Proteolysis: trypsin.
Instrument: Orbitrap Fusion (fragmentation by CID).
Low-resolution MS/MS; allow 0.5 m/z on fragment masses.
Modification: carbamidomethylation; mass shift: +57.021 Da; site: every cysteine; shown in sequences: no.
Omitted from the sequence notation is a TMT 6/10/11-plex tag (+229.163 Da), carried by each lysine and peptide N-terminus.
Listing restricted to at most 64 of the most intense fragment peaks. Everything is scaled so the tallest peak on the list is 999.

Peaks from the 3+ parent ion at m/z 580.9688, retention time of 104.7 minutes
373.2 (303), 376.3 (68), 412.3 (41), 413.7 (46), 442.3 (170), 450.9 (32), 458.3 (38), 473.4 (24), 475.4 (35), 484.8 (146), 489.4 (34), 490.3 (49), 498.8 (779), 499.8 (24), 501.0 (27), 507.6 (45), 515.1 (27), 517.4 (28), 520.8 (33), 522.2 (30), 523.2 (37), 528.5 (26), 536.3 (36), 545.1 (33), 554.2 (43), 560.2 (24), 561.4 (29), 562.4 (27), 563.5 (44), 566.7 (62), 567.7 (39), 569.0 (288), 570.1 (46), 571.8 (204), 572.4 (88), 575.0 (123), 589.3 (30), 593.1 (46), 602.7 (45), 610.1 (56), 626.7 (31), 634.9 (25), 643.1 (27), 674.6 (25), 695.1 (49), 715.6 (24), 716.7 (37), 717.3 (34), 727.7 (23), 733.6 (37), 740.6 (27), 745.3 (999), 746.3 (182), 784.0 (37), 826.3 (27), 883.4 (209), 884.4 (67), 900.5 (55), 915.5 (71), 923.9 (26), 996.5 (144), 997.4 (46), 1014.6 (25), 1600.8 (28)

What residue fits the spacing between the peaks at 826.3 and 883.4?
Spacing 57.1 -> glycine (G), residue mass 57.0.

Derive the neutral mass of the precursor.
Multiplying (m/z − 1.00728) by 3 gives a neutral mass of 1739.885 Da.

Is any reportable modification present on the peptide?
No, none.

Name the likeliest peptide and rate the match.
YASFQGIPSAEWR (near certain)

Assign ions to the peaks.
745.3 (y6), 498.8 (b7++), 373.2 (y6++), 883.4 (b6), 746.3 (y6 13C), 442.3 (b6++), 996.5 (b7), 575.0 (prec-H2O+++), 915.5 (y8), 884.4 (b6 13C), 997.4 (b7 13C), 458.3 (y8++), 784.0 (b12++), 523.2 (a3), 522.2 (y9++), 561.4 (y4), 826.3 (b5)

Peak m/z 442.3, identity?
Assignment for m/z 442.3: b6++, i.e. the first 6 residues (YASFQG), charge 2+.

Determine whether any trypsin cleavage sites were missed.
None were missed.